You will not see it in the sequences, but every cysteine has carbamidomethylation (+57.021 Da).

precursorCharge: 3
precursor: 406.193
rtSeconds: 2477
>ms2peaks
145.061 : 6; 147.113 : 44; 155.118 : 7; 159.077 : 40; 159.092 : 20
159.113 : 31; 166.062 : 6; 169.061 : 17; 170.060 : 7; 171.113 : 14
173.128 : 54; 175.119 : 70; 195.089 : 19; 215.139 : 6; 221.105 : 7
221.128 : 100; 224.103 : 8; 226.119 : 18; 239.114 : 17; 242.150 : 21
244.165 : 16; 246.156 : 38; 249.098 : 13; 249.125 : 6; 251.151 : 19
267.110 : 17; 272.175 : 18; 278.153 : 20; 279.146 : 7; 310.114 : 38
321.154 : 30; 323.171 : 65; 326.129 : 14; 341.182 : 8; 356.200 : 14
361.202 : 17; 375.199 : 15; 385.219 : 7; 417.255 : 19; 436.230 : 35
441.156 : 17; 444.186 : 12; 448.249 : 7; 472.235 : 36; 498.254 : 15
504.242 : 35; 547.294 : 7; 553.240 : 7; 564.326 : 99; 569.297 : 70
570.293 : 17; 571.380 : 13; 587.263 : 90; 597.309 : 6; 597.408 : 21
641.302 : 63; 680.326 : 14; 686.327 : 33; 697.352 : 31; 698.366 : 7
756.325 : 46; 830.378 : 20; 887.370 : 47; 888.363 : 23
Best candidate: EGTVGSVDGHMK (firm, 99%)
Modified residues: none
Elemental formula: C49H81N15O19S
Calculated monoisotopic mass: 1215.5554 Da
Share of listed intensity explained: 25%
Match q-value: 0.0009
Protein: DNA-directed RNA polymerase III subunit RPC6 (POLR3F, Q9H1D9)
Position in protein: 257-268
Taxon: Homo sapiens
Fragment annotation:
  587.263 y5
  756.325 y7-NH3
  147.113 y1
  159.077 a2
  310.114 int. DGH
  472.235 y4
  686.327 y6
  830.378 y8
  278.153 y2
  169.061 b2-H2O
  441.156 int. DGHM
  326.129 int. GHM

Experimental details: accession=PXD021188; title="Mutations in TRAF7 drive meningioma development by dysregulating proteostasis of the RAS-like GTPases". The sample under study is from Homo sapiens. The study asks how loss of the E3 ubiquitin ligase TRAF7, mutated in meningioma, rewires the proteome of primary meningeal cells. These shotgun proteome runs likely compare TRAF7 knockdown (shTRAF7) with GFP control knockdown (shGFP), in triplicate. The sample: material: primary meningeal cells; extract: tryptic digest, total proteome. The digestion used trypsin. Acquisition instrument: Q Exactive HF.